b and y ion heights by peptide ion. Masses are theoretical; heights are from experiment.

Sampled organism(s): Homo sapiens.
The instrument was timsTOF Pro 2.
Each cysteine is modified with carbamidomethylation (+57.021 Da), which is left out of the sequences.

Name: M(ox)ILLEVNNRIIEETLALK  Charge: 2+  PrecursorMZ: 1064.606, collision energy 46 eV
• 331.23(70%) y_3+
• 374.21(72%) b_3+
• 444.32(51%) y_4+
• 487.29(100%) b_4+
• 545.37(63%) y_5+
• 715.41(51%) b_6+
• 803.45(25%) y_7+
• 916.53(23%) y_8+
• 1325.76(6%) b_11+

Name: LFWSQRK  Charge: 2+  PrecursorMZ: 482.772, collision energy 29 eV
• 431.27(47%) y_3+
• 518.30(57%) y_4+
• 662.33(28%) b_5+
• 704.38(100%) y_5+
• 851.45(20%) y_6+

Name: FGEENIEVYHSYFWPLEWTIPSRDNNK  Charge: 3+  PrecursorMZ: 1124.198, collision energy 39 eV
• 690.31(31%) b_6+
• 819.35(59%) b_7+
• 830.41(48%) y_7+
• 901.40(84%) b_14++
• 918.42(39%) b_8+
• 1033.51(100%) y_16++
• 1214.55(81%) b_19++
• 1227.09(66%) y_19++
• 1230.62(31%) y_10+
• 1341.14(65%) y_21++
• 1454.71(60%) y_23++
• 1569.80(18%) y_13+
• 1615.71(31%) b_13+

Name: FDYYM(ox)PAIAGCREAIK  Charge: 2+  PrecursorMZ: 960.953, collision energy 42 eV
• 589.23(87%) b_4+
• 736.26(47%) b_5+
• 833.43(53%) y_7+
• 904.47(100%) y_8+
• 1088.48(55%) b_9+
• 1185.64(66%) y_11+
• 1495.74(38%) y_13+

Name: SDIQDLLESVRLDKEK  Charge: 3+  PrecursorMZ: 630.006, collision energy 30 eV
• 316.15(52%) b_3+
• 665.39(100%) y_11++
• 672.32(29%) b_6+
• 722.90(38%) y_12++
• 786.93(72%) y_13++
• 843.48(36%) y_14++
• 900.99(17%) y_15++
• 1216.69(23%) y_10+

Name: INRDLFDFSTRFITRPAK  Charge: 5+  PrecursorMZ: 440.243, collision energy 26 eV
• 499.26(41%) b_4+
• 588.85(79%) y_10++
• 662.38(63%) y_11++
• 719.89(100%) y_12++
• 756.88(80%) b_12++
• 832.50(80%) y_7+

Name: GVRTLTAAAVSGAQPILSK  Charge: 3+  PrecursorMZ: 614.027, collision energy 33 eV
• 234.14(22%) y_2+
• 347.23(15%) y_3+
• 350.21(83%) b_7++
• 385.73(22%) b_8++
• 421.25(44%) b_9++
• 470.78(28%) b_10++
• 514.30(47%) b_11++
• 527.33(14%) b_5+
• 535.81(38%) y_11++
• 557.37(73%) y_5+
• 578.33(50%) b_13++
• 628.38(28%) b_6+
• 685.42(23%) y_6+
• 690.88(3%) b_15++
• 699.41(58%) b_7+
• 756.46(10%) y_7+
• 770.45(76%) b_8+
• 813.48(38%) y_8+
• 841.49(100%) b_9+
• 842.49(26%) y_17++
• 900.51(90%) y_9+
• 940.56(30%) b_10+
• 999.58(32%) y_10+
• 1027.59(10%) b_11+
• 1084.61(15%) b_12+
• 1155.65(17%) b_13+

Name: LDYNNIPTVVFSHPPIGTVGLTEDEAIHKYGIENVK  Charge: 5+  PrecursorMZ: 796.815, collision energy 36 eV
• 245.14(23%) y_4++
• 489.27(4%) y_4+
• 506.22(13%) b_4+
• 544.30(29%) y_9++
• 600.84(32%) y_10++
• 620.27(22%) b_5+
• 636.36(16%) y_11++
• 659.37(15%) y_6+
• 700.88(36%) y_12++
• 733.35(14%) b_6+
• 758.39(20%) y_13++
• 799.40(34%) b_14++
• 822.44(16%) y_7+
• 822.92(50%) y_14++
• 830.40(16%) b_7+
• 873.44(100%) y_15++
• 929.98(39%) y_16++
• 931.45(17%) b_8+
• 932.98(19%) b_17++
• 950.53(2%) y_8+
• 958.49(23%) y_17++
• 983.51(20%) b_18++
• 1008.03(13%) y_18++
• 1030.52(14%) b_9+
• 1061.55(17%) b_20++
• 1087.59(19%) y_9+
• 1240.66(20%) y_23++
• 1271.71(5%) y_11+
• 1500.75(16%) b_13+

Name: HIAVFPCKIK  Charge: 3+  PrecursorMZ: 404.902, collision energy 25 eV
• 251.15(31%) b_2+
• 322.19(39%) b_3+
• 388.29(23%) y_3+
• 396.73(46%) y_6++
• 421.26(49%) b_4+
• 548.32(28%) y_4+
• 645.38(100%) y_5+
• 891.51(45%) y_7+